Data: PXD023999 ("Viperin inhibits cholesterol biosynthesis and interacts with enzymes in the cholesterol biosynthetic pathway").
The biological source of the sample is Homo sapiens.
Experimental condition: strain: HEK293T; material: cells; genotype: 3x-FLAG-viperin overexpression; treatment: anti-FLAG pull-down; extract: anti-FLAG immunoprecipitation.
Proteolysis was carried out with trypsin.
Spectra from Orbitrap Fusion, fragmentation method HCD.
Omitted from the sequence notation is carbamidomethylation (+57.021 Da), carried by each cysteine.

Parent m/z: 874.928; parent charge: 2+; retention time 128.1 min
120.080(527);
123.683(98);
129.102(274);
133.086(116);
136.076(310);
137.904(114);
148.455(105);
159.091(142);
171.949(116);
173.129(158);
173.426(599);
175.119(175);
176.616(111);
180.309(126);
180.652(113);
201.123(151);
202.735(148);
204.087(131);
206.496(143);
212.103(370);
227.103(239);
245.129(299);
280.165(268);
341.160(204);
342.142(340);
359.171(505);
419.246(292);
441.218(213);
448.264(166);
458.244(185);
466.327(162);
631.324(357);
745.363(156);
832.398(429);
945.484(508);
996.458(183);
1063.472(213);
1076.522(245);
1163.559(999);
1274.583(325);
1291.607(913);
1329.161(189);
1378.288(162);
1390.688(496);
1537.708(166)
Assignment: NPFVQSMLSNPDLMR
Confidence: 99%
Calculated mass: 1747.8386 Da
Matched intensity: 64%
Bonds covered: 11 of 14
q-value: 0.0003
Termini: one end was not made by the enzyme
Residues whose order the peaks leave open: N1-P2, P11-D12, L13-M14
Peak annotations: 120.080 (immonium F); 173.129 (internal LS-CO); 175.119 (y1); 201.123 (internal LS); 212.103 (b2); 245.129 (internal PF); 341.160 (b3-H2O); 342.142 (b3-NH3); 359.171 (b3); 419.246 (y3); 441.218 (b4-NH3); 458.244 (b4); 631.324 (y5); 745.363 (y6); 832.398 (y7); 945.484 (y8); 1076.522 (y9); 1163.559 (y10); 1274.583 (y11-NH3); 1291.607 (y11); 1390.688 (y12)